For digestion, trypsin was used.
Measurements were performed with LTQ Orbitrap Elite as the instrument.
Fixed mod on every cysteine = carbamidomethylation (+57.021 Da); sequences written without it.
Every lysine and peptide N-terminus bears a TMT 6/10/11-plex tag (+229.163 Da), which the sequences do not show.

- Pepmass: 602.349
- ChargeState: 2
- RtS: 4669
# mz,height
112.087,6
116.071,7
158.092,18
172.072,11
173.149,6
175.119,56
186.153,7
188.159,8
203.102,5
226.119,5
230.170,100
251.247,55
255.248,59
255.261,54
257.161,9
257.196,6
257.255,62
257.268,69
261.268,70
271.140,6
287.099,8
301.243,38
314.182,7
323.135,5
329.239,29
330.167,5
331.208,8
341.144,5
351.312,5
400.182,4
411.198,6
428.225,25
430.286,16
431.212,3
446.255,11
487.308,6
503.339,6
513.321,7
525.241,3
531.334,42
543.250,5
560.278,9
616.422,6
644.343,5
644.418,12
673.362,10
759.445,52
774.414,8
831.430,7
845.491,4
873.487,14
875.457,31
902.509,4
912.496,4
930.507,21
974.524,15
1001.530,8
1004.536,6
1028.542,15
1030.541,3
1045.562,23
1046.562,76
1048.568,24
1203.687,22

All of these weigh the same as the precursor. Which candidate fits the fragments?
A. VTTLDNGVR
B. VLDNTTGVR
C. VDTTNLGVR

Final answer: A, VTTLDNGVR. Matched fragment ions of the b and y series: 13 for A, 6 for B and 6 for C.

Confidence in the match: high, 99%
Marked peaks:
y(1) 175.12
y(3) 331.21
y(5) 560.28
y(6) 673.36
y(7) 774.41
y(8) 875.46
b(1) 329.24
b(2) 430.29
b(3) 531.33
b(4) 644.42
b(5) 759.45
b(6) 873.49
b(7) 930.51
y(1)-NH3 158.09
y(2)-NH3 257.16
y(3)-NH3 314.18
y(4)-NH3 428.23
y(5)-NH3 543.25
b(3)-H2O 513.32
b(7)-H2O 912.50
a(1) 301.24
a(3) 503.34
a(4) 616.42
a(6) 845.49
a(7) 902.51
precursor 1203.69
int. NGV 271.14
int. DNG 287.10
int. TLD 330.17
int. LDNG 400.18
int. TTLD 431.21
imm R-NH3 112.09
whole tag 230.17